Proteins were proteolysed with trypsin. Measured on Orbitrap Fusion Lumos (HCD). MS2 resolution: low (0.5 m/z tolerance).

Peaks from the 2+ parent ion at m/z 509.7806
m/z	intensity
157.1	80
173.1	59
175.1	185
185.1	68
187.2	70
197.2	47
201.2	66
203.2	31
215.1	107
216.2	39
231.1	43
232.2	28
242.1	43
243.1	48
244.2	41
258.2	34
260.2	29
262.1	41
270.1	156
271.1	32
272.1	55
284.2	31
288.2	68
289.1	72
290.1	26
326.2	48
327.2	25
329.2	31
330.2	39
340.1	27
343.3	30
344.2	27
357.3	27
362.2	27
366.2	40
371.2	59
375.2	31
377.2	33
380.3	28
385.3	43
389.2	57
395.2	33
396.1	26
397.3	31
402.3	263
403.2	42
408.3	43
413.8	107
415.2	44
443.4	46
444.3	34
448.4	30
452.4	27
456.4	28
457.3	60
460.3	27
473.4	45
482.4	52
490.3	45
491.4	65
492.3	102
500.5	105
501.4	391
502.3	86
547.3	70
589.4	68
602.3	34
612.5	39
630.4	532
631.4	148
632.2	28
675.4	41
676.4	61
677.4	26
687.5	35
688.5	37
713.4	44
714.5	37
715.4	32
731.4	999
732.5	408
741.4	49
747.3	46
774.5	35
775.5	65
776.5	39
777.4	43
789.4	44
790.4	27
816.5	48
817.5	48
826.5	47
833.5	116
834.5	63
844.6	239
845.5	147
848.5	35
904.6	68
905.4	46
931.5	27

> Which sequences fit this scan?
SSLTEVINR (confident, 99%)

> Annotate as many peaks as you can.
175.1 b2 or y1
260.2 a3
270.1 b3-H2O
272.1 y2-NH3
288.2 b3
289.1 y2
371.2 b4-H2O
385.3 y3-NH3
389.2 b4
402.3 y3
403.2 y3 isotope
413.8 y7-H2O²⁺
501.4 y4
502.3 y4 isotope
630.4 y5
631.4 y5 isotope
731.4 y6
732.5 y6 isotope
844.6 y7
845.5 y7 isotope
931.5 y8

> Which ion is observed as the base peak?
m/z 731.4 is y6: the last 6 residues (TEVINR), charge 1+.